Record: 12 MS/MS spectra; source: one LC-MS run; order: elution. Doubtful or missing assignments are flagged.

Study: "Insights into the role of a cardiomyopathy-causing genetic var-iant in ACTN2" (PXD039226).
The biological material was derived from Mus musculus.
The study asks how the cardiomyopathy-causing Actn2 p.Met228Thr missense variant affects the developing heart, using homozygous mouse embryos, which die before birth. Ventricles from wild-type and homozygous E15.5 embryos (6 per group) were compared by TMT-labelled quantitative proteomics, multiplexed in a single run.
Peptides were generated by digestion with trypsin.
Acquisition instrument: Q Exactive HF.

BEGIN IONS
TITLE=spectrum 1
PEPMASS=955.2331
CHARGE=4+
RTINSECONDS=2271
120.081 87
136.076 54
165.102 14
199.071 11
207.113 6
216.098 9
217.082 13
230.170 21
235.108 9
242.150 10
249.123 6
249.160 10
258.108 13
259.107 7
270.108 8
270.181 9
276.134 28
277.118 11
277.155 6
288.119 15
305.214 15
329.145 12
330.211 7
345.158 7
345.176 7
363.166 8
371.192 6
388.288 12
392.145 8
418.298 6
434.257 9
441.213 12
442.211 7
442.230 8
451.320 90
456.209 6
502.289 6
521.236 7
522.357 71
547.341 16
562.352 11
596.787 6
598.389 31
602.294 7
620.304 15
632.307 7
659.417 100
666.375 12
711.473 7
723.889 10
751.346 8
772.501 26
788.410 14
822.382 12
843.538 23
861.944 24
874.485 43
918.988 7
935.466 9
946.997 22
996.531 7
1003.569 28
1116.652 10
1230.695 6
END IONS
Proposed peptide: FQSSAVMALQEASEAYLVGLFEDTNLC[Carbamidomethyl]AIHAK[TMTpro] (0.99)
Molecular formula: C163[13C]7H266N40[15N]2O53S2
Monoisotopic mass: 3816.9027 Da
Intensity explained: 81%
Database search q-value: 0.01
Annotation: y1 451.320, y2 522.357, y3 659.417, y3++ 330.211, y4 772.501, y5 843.538, y6 1003.569, y6++ 502.289, y7 1116.652, y8 1230.695, y9++ 666.375, y10++ 723.889, y11++ 788.410, y12++ 861.944, y14++ 946.997, y15++ 996.531, b2 276.134, b3 363.166, b5 521.236, b6 620.304, b7 751.346, b8 822.382, b9 935.466, b2-NH3 259.107, b3-H2O 345.158, b6-H2O 602.294, SE-H2O internal 199.071, AY-CO internal 207.113, QS internal 216.098, SE internal 217.082, AY internal 235.108, LQ internal 242.150, FE-CO internal 249.123, YL-CO internal 249.160, QE internal 258.108, EAS-H2O internal 270.108, LVG internal 270.181, FE internal 277.118, YL internal 277.155, EAS internal 288.119, QEA internal 329.145, SSAV internal 345.176, LQE internal 371.192, FED internal 392.145, ALQE internal 442.230, imm F 120.081, imm Y 136.076, intact tag 305.214

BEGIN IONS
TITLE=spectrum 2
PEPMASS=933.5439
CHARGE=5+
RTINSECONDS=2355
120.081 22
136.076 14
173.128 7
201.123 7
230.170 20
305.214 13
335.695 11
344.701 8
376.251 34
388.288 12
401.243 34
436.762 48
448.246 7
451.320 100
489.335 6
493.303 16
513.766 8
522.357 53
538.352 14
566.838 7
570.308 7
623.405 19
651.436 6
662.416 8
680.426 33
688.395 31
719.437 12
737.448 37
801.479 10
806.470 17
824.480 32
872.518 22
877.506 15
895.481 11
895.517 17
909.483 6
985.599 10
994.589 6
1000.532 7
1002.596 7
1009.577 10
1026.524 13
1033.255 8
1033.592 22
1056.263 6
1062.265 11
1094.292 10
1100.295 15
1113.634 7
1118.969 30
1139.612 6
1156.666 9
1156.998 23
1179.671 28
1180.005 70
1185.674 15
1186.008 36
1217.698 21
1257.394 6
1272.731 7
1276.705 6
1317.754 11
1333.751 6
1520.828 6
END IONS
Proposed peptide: [TMTpro]-APSQLALFSVSDK[TMTpro]TGLVEFARSLASLGLSLVASGGTAK[TMTpro] with an M+2 precursor (0.99)
Molecular formula: C191[13C]21H353N47[15N]6O62
Monoisotopic mass: 4660.6625 Da
Intensity explained: 61%
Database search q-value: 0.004
Protein: Bifunctional purine biosynthesis protein ATIC (Atic, Q9CWJ9)
Residues: 2-39
Annotation: y1 451.320, y2 522.357, y3 623.405, y4 680.426, y5 737.448, y6 824.480, y7 895.517, y8 994.589, b1 376.251, b4 688.395, b5 801.479, b6 872.518, b7 985.599, b12 1520.828, b23+++ 1009.577, b24+++ 1033.255, b25+++ 1062.265, b27+++ 1118.969, b28+++ 1156.666, b29+++ 1185.674, y4-H2O 662.416, y5-H2O 719.437, y6-H2O 806.470, y7-H2O 877.506, b18-H2O++ 1217.698, SL-CO internal 173.128, SL internal 201.123, imm F 120.081, intact tag 305.214, b24+++ isotope 1033.592, b28+++ isotope 1156.998, b29+++ isotope 1186.008

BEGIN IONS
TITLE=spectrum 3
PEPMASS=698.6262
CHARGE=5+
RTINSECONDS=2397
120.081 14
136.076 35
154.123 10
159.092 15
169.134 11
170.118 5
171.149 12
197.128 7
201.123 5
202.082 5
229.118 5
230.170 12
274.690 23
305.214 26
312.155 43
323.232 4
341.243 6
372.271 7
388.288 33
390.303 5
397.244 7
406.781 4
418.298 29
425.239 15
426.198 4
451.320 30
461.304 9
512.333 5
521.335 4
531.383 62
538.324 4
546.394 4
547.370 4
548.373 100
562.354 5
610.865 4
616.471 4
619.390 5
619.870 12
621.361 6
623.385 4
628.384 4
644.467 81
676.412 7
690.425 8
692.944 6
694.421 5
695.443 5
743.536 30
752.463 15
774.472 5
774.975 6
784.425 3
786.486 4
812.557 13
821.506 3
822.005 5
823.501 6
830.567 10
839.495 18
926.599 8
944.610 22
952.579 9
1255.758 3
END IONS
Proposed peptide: [TMTpro]-LLIVSNPVDILTYVAWK[TMTpro]ISGFPK[TMTpro] with an M+3 precursor (0.99)
Molecular formula: C149[13C]21H272N30[15N]6O40
Monoisotopic mass: 3485.0883 Da
Intensity explained: 78%
Protein: L-lactate dehydrogenase A chain (Ldha, P06151)
Residues: 133-155
Annotation: y1 451.320, y2 548.373, y2++ 274.690, y3 695.443, y4 752.463, y5 839.495, y6 952.579, y7++ 692.944, y9++ 821.506, b1 418.298, b2 531.383, b3 644.467, b4 743.536, b5 830.567, b6 944.610, b9 1255.758, b5-H2O 812.557, b6-H2O 926.599, a1 390.303, a3 616.471, parent-H2O^5 694.421, PV-CO internal 169.134, PV internal 197.128, IS internal 201.123, SN internal 202.082, DI internal 229.118, PVD internal 312.155, PVDI internal 425.239, NPVD internal 426.198, PVDIL internal 538.324, K[TMTpro]I internal 546.394, WK[TMTpro] internal 619.390, AWK[TMTpro] internal 690.425, imm F 120.081, imm Y 136.076, imm W 159.092, intact tag 305.214, y9++ isotope 822.005

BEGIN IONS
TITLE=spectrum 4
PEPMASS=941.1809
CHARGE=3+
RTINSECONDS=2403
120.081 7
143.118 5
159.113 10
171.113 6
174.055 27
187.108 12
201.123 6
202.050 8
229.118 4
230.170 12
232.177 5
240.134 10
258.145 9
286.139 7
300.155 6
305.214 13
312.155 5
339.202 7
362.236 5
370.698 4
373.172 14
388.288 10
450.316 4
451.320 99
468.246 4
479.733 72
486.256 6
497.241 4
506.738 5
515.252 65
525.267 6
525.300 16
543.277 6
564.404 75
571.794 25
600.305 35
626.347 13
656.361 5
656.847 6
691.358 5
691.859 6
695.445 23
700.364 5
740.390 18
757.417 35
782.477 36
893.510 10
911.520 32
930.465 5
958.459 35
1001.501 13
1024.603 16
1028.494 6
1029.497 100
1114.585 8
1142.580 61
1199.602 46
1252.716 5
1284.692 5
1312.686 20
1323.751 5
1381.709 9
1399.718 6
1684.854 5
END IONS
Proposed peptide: [TMTpro]-GYTNW[Dioxidation]AIGLSVADLIESMLK[TMTpro] (0.90)
Molecular formula: C115[13C]14H207N25[15N]4O38S
Monoisotopic mass: 2820.5229 Da
Intensity explained: 67%
Protein: L-lactate dehydrogenase B chain (Ldhb, P16125)
Residues: 247-266
Annotation: y1 451.320, y2 564.404, y3 695.445, y4 782.477, y5 911.520, y6 1024.603, y8 1252.716, y9 1323.751, b1 362.236, b2 525.300, b3 626.347, b4 740.390, b5 958.459, b6 1029.497, b7 1142.580, b8 1199.602, b9 1312.686, b10 1399.718, b13 1684.854, y5-H2O 893.510, b10-H2O 1381.709, a5 930.465, a6 1001.501, a7 1114.585, a9 1284.692, IG-CO internal 143.118, SV-CO internal 159.113, IG internal 171.113, SV internal 187.108, LS internal 201.123, DL internal 229.118, GLS-H2O internal 240.134, GLS internal 258.145, VAD internal 286.139, ADL internal 300.155, SVAD internal 373.172, intact tag 305.214

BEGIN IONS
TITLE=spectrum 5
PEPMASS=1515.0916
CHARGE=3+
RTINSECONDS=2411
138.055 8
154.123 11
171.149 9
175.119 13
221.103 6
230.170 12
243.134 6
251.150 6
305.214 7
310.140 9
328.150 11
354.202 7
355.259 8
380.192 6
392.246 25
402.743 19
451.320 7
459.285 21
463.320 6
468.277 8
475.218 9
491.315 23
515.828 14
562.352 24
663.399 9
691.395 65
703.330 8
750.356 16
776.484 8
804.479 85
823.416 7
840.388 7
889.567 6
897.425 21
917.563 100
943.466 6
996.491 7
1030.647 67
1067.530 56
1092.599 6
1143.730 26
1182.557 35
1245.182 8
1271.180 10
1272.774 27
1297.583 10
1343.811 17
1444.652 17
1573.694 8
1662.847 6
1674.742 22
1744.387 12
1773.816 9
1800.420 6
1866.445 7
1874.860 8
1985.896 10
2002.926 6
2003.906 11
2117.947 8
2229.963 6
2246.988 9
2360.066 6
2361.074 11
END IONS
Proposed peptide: [TMTpro]-SVAELLIIEAPTEFVEHLEDQTVTEFDDAVFSC[Carbamidomethyl]QLSR with an M+1 precursor (0.99)
Molecular formula: C195[13C]7H314N46[15N]2O68S
Monoisotopic mass: 4541.2484 Da
Intensity explained: 79%
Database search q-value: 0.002
Protein: Titin (Ttn, A2ASS6)
Residues: 14601-14637
Annotation: y1 175.119, y6 750.356, y7 897.425, y8 996.491, y9 1067.530, y10 1182.557, y11 1297.583, y12 1444.652, y13 1573.694, y14 1674.742, y15 1773.816, y16 1874.860, y17 2002.926, y18 2117.947, y19 2246.988, y20 2360.066, b1 392.246, b2 491.315, b3 562.352, b4 691.395, b5 804.479, b6 917.563, b7 1030.647, b8 1143.730, b9 1272.774, b10 1343.811, y17-NH3 1985.896, y19-NH3 2229.963, a2 463.320, a4 663.399, a5 776.484, a6 889.567, EL internal 243.134, HL internal 251.150, PTE-H2O internal 310.140, PTE internal 328.150, EHL internal 380.192, PTEF internal 475.218, PTEFVE internal 703.330, intact tag 305.214, y20 isotope 2361.074

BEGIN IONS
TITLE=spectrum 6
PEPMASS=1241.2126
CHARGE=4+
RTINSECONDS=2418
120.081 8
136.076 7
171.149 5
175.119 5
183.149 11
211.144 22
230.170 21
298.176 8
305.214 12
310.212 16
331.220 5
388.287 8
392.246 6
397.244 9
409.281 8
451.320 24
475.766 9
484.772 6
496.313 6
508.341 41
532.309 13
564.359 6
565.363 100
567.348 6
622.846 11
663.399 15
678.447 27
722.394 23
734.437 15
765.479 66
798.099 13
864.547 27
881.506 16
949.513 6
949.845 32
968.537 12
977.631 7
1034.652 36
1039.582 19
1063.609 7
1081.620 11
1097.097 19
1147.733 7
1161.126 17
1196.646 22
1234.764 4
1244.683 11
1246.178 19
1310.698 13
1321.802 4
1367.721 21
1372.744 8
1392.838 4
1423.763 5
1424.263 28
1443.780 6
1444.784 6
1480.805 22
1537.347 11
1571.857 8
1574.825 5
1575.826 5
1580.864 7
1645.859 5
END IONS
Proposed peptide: [TMTpro]-STGLAFSLYQAMAK[TMTpro]DQAVENILLSPLVVASSLGLVSLGGK[TMTpro] with an M+1 precursor (0.99)
Molecular formula: C206[13C]21H378N48[15N]6O65S
Monoisotopic mass: 4959.8180 Da
Intensity explained: 83%
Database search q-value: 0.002
Protein: Serpin H1 (Serpinh1, P19324)
Residues: 46-85
Annotation: y1 451.320, y2 508.341, y3 565.363, y4 678.447, y5 765.479, y6 864.547, y7 977.631, y8 1034.652, y9 1147.733, y10 1234.764, y11 1321.802, y12 1392.838, b1 392.246, b4 663.399, b5 734.437, b6 881.506, b7 968.537, b8 1081.620, b9 1244.683, b10 1372.744, b11 1443.780, b12 1574.825, b13 1645.859, b14++ 1039.582, b15++ 1097.097, b16++ 1161.126, b17++ 1196.646, b18++ 1246.178, b19++ 1310.698, b20++ 1367.721, b21++ 1424.263, b22++ 1480.805, b23++ 1537.347, b24++ 1580.864, b3-H2O 532.309, b8-H2O 1063.609, b24-H2O++ 1571.857, PL-CO internal 183.149, PL internal 211.144, LSP internal 298.176, PLV internal 310.212, SPLV internal 397.244, PLVV internal 409.281, PLVVAS internal 567.348, imm F 120.081, imm Y 136.076, intact tag 305.214, b11 isotope 1444.784, b12 isotope 1575.826

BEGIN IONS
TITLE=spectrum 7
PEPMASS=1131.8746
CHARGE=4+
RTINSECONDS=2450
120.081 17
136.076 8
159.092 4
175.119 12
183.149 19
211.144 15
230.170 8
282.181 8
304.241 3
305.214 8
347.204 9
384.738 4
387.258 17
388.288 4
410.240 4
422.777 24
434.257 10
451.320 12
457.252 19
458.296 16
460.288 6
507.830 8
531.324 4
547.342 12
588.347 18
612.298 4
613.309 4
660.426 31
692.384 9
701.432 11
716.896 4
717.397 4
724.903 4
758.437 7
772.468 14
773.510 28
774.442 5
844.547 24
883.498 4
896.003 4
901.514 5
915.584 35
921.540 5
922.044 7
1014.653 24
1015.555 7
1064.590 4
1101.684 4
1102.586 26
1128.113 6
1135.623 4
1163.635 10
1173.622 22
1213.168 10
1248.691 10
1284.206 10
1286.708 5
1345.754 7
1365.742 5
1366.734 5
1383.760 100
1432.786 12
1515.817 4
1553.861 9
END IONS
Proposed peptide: unassigned

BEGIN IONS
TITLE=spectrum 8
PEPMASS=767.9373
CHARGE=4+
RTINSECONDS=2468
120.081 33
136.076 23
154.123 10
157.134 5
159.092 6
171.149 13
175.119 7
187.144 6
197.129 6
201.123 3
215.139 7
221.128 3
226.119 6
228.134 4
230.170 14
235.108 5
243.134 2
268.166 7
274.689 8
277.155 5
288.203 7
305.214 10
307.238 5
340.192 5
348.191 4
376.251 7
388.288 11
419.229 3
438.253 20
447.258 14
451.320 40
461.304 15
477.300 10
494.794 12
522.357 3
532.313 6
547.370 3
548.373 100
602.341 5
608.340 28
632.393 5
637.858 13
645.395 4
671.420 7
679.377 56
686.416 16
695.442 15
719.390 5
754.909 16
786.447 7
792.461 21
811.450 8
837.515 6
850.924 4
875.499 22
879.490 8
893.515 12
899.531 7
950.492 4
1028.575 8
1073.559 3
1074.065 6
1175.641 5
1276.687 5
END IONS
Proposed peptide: [TMTpro]-ATMALTLGGTAYAIYLLAMAAFPK[TMTpro] with an M+1 precursor (0.90)
Molecular formula: C131[13C]14H233N27[15N]4O36S2
Monoisotopic mass: 3066.7147 Da
Intensity explained: 58%
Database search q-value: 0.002
Protein: Cytochrome c oxidase subunit 7A2, mitochondrial (Cox7a2, P48771)
Residues: 57-80
Annotation: y1 451.320, y2 548.373, y2++ 274.689, y3 695.442, y5 837.515, b1 376.251, b2 477.300, b3 608.340, b4 679.377, b5 792.461, b6 893.515, b6-H2O 875.499, LT-CO internal 187.144, LT-H2O internal 197.129, LT internal 215.139, LGG internal 228.134, AY internal 235.108, IY internal 277.155, YAI internal 348.191, AYAI internal 419.229, imm F 120.081, imm Y 136.076, intact tag 305.214

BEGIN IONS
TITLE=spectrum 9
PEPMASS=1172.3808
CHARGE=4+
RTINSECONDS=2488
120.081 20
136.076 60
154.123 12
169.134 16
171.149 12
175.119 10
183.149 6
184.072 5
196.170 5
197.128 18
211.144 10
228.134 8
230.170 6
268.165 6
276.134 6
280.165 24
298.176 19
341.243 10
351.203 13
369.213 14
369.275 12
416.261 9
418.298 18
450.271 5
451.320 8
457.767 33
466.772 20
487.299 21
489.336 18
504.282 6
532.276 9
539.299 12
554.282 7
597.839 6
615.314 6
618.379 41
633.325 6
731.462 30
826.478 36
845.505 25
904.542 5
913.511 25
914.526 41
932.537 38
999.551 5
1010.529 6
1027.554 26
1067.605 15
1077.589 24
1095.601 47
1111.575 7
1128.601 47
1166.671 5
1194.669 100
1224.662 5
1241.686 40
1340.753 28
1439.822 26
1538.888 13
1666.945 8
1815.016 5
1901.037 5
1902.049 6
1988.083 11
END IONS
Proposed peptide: [TMTpro]-LAELNSYVPVTAYTGPLVEDFLSSFQVVVLTNSPLEAQLR with an M+2 precursor (0.98)
Molecular formula: C209[13C]7H340N48[15N]2O65
Monoisotopic mass: 4683.5012 Da
Intensity explained: 84%
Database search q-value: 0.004
Protein: Ubiquitin-like modifier-activating enzyme 1 (Uba1, Q02053)
Residues: 135-174
Annotation: y1 175.119, y3 416.261, y4 487.299, y7 826.478, y8 913.511, y9 1027.554, y10 1128.601, y11 1241.686, y12 1340.753, y13 1439.822, y14 1538.888, y15 1666.945, y17 1901.037, y18 1988.083, b1 418.298, b2 489.336, b3 618.379, b4 731.462, b5 845.505, b6 932.537, b7 1095.601, b8 1194.669, y9-NH3 1010.529, y10-NH3 1111.575, y11-NH3 1224.662, b6-H2O 914.526, b7-H2O 1077.589, a6 904.542, a7 1067.605, a8 1166.671, VP-CO internal 169.134, PL-CO internal 183.149, VP internal 197.128, PL internal 211.144, LN internal 228.134, GPL internal 268.165, FQ internal 276.134, PVT-H2O internal 280.165, PVT internal 298.176, PVTA internal 369.213, PVTAY internal 532.276, PLVED internal 554.282, PVTAYT internal 633.325, imm F 120.081, imm Y 136.076, y17 isotope 1902.049

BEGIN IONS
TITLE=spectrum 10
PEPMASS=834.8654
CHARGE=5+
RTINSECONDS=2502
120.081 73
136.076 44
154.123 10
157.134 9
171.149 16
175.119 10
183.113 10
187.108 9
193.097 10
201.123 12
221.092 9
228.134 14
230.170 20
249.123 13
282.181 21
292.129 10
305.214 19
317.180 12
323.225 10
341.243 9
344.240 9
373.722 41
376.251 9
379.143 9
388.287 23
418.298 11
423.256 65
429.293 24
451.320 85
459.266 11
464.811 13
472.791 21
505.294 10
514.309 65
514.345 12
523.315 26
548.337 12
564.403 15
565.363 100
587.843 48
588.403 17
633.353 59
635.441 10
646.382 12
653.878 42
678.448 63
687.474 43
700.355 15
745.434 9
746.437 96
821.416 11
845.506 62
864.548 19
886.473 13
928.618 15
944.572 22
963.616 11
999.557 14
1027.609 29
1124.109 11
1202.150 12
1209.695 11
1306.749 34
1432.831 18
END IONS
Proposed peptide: [TMTpro]-AEQLVVTFVAGYIAGVFC[Carbamidomethyl]AIVSHPADSVVSVLNK[TMTpro] with an M+1 precursor (0.90)
Molecular formula: C179[13C]14H308N42[15N]4O53S
Monoisotopic mass: 4168.2892 Da
Intensity explained: 53%
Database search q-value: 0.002
Protein: Solute carrier family 25 member 3 (Slc25a3, Q8VEM8)
Residues: 255-288
Annotation: y1 451.320, y2 565.363, y3 678.448, y5 864.548, y6 963.616, y11 1432.831, y18++ 1124.109, y20++ 1202.150, b1 376.251, b2 505.294, b3 633.353, b4 746.437, b5 845.506, b6 944.572, y2-NH3 548.337, b7-H2O 1027.609, VT-H2O internal 183.113, VS internal 187.108, GY-CO internal 193.097, VT internal 201.123, GY internal 221.092, LN internal 228.134, TF internal 249.123, AGY internal 292.129, FC[Carbamidomethyl]A internal 379.143, imm F 120.081, imm Y 136.076, intact tag 305.214

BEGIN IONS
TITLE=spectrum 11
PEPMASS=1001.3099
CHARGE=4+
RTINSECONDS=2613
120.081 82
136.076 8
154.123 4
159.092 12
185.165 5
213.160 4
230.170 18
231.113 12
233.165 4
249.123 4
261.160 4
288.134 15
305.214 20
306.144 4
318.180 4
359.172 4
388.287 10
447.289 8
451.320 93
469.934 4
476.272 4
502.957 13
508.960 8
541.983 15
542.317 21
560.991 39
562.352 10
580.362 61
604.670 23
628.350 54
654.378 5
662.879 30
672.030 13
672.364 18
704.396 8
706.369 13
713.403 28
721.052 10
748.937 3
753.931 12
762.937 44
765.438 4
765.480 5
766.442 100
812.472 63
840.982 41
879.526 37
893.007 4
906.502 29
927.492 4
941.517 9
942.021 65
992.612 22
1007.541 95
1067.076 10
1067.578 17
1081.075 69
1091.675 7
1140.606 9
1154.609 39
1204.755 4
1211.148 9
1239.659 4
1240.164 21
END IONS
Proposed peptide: [TMTpro]-GTNEWK[TMTpro]TVVGMAMFFIGFTALVLIWEK[TMTpro] with an M+1 precursor (0.99)
Molecular formula: C172[13C]21H297N35[15N]6O45S2
Monoisotopic mass: 4000.2180 Da
Intensity explained: 76%
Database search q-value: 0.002
Protein: Cytochrome c oxidase subunit 4 isoform 1, mitochondrial (Cox4i1, P19783)
Residues: 96-122
Annotation: y1 451.320, y2 580.362, y3 766.442, y4 879.526, y5 992.612, y6 1091.675, y7 1204.755, b4 706.369, b6++ 662.879, b7++ 713.403, b8++ 762.937, b9++ 812.472, b10++ 840.982, b11++ 906.502, b12++ 942.021, b13++ 1007.541, b14++ 1081.075, b15++ 1154.609, b16++ 1211.148, b17++ 1239.659, y2-H2O 562.352, b7-H2O++ 704.396, b8-H2O++ 753.931, LV-CO internal 185.165, LV internal 213.160, FT-H2O internal 231.113, FI-CO internal 233.165, FT internal 249.123, FI internal 261.160, GFT-H2O internal 288.134, GFT internal 306.144, FIG internal 318.180, VGMA internal 359.172, imm F 120.081, imm W 159.092, intact tag 305.214, b17++ isotope 1240.164

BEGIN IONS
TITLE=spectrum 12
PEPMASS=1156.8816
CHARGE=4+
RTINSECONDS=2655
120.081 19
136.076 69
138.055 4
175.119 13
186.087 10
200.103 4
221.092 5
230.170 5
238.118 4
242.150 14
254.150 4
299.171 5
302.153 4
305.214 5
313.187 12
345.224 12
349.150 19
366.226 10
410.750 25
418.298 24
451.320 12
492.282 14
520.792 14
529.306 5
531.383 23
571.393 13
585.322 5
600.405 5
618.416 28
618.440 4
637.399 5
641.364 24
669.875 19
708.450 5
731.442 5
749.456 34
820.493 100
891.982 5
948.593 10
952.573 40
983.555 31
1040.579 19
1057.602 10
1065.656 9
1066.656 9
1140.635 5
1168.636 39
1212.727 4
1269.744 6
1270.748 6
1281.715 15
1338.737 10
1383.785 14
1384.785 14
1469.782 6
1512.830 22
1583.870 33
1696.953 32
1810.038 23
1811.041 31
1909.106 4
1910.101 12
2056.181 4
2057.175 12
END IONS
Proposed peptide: [TMTpro]-LISMAYGQIGMIQALGGFFTYFVILAENGFLPFHLLGIR with an M+2 precursor (0.95)
Molecular formula: C216[13C]7H338N48[15N]2O52S2
Monoisotopic mass: 4621.4958 Da
Intensity explained: 82%
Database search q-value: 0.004
Protein: Sodium/potassium-transporting ATPase subunit alpha-1 (Atp1a1, Q8VDN2)
Residues: 849-887
Annotation: y1 175.119, y3 345.224, y5 571.393, y6 708.450, y8 952.573, y9 1065.656, y10 1212.727, y11 1269.744, y12 1383.785, y13 1512.830, y14 1583.870, y15 1696.953, y16 1810.038, y17 1909.106, y18 2056.181, b1 418.298, b2 531.383, b3 618.416, b4 749.456, b5 820.493, b6 983.555, b7 1040.579, b8 1168.636, b9 1281.715, b10 1338.737, b11 1469.782, b3-H2O 600.405, b4-H2O 731.442, a8 1140.635, GQ internal 186.087, QA internal 200.103, YG internal 221.092, QI internal 242.150, GQI internal 299.171, IGM internal 302.153, IQA internal 313.187, YGQ internal 349.150, imm F 120.081, imm Y 136.076, intact tag 305.214, y9 isotope 1066.656, y11 isotope 1270.748, y12 isotope 1384.785, y16 isotope 1811.041, y17 isotope 1910.101, y18 isotope 2057.175